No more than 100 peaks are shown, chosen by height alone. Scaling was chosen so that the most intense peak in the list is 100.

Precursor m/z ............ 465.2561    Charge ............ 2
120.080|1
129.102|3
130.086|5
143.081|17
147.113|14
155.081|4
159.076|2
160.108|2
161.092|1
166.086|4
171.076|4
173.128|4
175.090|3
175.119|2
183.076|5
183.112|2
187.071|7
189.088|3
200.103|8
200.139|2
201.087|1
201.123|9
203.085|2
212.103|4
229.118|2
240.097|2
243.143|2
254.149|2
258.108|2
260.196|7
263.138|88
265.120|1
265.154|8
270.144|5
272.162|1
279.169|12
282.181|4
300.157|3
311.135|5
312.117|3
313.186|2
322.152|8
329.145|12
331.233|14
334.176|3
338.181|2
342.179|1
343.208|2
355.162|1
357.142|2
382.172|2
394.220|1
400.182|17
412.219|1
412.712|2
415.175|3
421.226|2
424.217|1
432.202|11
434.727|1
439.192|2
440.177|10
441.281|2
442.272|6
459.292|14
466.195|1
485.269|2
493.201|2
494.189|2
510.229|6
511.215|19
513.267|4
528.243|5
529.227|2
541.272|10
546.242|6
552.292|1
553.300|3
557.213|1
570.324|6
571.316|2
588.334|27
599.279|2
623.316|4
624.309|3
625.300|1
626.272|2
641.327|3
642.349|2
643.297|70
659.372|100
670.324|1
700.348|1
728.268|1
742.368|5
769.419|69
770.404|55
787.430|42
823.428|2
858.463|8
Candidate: AAQAEQAIK
Match confidence: 99%
Other candidates: none found
Mods: none
Calculated mass: 928.4978 Da
Share of listed intensity explained: 53%
Bonds covered: 8 of 8
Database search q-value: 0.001
Protein's organism: Schaalia odontolytica
Precursor neutral mass: 928.498 Da
Residues the ladder does not order: none
Peak annotations: {"659.372": "y6", "769.419": "y7-H2O", "770.404": "y7-NH3", "787.430": "y7", "588.334": "y5", "143.081": "b2", "400.182": "int. AQAE", "459.292": "y4", "147.113": "y1", "331.233": "y3", "329.145": "int. QAE", "200.103": "int. AQ", "858.463": "y8", "260.196": "y2", "570.324": "y5-H2O", "130.086": "y1-NH3", "183.076": "int. AE-H2O", "311.135": "int. QAE-H2O", "129.102": "y1-H2O", "240.097": "int. EQ-H2O", "313.186": "int. QAI", "258.108": "int. EQ", "441.281": "y4-H2O", "421.226": "y8-NH3^2", "243.143": "a3", "599.279": "b6", "642.349": "y6-NH3", "342.179": "b4", "201.087": "int. AE", "394.220": "y7^2"}

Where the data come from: Organism: Schaalia odontolytica. Experimental condition: material: cell wall; medium: brain heart infusion (BHI) broth; time: 24 h growth; extract: mutanolysin-released cell wall proteins. Proteolysis was carried out with trypsin. MS/MS acquired on Orbitrap Fusion.